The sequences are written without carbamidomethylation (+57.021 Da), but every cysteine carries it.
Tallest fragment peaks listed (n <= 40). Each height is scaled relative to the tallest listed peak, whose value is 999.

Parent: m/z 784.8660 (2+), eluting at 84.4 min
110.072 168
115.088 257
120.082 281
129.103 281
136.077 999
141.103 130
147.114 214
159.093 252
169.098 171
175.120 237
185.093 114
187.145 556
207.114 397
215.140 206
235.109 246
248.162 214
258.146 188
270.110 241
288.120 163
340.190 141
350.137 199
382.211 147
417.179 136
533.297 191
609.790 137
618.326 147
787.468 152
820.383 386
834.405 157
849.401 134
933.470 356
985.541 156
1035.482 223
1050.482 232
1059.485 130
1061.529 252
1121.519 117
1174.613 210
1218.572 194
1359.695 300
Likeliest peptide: DATFVWSEETQQK (very likely, 90%)
Chemical formula: C69H101N17O25
Monoisotopic mass: 1567.7155 Da
Precursor error: +1.3 ppm
Matched intensity: 22%
Protein: Multiple drug resistance-associated protein-like transporter 1 (MLT1, Q5A762)
Location: 656-668
Taxon: Candida albicans
Order not shown by the fragments: D1-T3, F4-V5, S7-Q12
Assignments: 120.082 [immonium F]; 129.103 [y1-H2O+]; 147.114 [y1+]; 159.093 [immonium W]; 258.146 [y2-NH3+]; 270.110 [b3-H2O+]; 288.120 [b3+]; 417.179 [b4-H2O+]; 849.401 [y7+]; 1035.482 [y8+]

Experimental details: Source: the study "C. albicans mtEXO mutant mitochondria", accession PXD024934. The biological material was derived from Candida albicans. Conditions of this sample: material: isolated mitochondria; extract: FASP trypsin digest. Enzyme used for proteolysis: trypsin. Spectra were recorded on LTQ Orbitrap Elite using HCD fragmentation.